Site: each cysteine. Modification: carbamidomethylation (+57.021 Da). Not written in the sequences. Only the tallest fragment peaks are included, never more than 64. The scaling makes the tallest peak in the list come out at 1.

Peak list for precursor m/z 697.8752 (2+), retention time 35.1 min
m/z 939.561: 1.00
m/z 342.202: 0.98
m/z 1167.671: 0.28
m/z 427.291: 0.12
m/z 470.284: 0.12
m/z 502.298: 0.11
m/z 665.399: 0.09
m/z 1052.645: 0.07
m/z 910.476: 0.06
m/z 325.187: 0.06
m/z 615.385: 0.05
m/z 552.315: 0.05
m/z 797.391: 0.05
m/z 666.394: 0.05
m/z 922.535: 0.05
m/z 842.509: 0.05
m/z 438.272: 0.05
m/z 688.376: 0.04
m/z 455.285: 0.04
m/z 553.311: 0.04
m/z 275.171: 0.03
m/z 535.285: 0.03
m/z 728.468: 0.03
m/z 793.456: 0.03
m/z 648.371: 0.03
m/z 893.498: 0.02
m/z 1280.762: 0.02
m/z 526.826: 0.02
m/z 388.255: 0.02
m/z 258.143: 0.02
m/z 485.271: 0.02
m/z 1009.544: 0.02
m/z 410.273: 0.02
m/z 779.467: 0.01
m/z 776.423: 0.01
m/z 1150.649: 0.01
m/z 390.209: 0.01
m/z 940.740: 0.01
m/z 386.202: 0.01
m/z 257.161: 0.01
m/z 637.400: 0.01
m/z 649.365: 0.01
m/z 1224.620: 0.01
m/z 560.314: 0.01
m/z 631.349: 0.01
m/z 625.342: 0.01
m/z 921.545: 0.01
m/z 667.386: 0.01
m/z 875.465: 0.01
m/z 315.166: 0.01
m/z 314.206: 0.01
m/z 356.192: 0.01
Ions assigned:
y5 625.342
y7 +GD 797.391
y8 +L 910.476
y9 +V 1009.544
y11 +TN 1224.620
b4 386.202
b5 +V 485.271
y2-NH3 257.161
Likeliest peptide: AVTNVLGDFGFVR (confidence 80%)
Observed mass: 1393.736 Da

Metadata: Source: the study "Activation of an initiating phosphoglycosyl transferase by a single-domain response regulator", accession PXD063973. The sample comes from Myxococcus xanthus DK 1622. Conditions of this sample: strain: DK1622 background; material: cells. Digestion of the proteins employed trypsin. These are HCD spectra acquired on Orbitrap Exploris 480.